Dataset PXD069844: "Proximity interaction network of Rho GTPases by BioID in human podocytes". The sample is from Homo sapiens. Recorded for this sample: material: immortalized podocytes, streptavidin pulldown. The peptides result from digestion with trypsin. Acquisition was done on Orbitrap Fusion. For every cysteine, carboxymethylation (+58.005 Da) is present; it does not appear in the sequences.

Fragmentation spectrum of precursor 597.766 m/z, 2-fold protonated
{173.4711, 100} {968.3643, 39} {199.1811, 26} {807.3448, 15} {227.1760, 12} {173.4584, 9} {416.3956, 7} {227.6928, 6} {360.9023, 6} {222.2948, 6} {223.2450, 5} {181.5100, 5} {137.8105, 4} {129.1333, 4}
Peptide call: IICAQQCSGR 0.60
Peaks accounted for: 807.3448 y7, 968.3643 y8, 227.1760 b2, 199.1811 a2